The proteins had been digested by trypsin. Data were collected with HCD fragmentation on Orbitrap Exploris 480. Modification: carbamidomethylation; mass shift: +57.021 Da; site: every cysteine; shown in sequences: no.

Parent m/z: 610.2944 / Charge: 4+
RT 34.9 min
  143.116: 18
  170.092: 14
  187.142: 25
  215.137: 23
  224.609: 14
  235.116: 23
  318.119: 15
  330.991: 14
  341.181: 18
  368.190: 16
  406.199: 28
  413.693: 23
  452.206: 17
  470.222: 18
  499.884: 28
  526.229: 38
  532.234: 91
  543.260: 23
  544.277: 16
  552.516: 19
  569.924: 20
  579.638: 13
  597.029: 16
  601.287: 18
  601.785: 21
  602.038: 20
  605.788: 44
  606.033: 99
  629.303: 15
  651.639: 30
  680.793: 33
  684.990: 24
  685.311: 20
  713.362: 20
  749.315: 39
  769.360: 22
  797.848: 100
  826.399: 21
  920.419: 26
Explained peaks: 187.14 int(LT-CO), 215.14 int(LT), 235.12 int(PH), 368.19 b4-H2O, 406.20 y4, 413.69 y8 2+, 470.22 b5-NH3, 499.88 y14 3+, 526.23 y5-NH3, 532.23 y15 3+, 543.26 y5, 569.92 y16 3+, 605.79 precursor-H2O 4+, 606.03 precursor-NH3 4+, 680.79 y13 2+, 684.99 y19 3+, 713.36 b7-H2O, 749.32 y14 2+, 769.36 y7, 797.85 y15 2+, 826.40 b16-H2O 2+
Best match: QSGLTLMLPHGYEGQGPEHSSGR, probability 0.90
Elemental formula: C103H160N32O35S
Mass error: +1.7 ppm
Neutral mass: 2437.148 Da
Order not fixed by the main ion series: Q1-L4, T5-M7, G11-Q15, P17-E18, S20-R23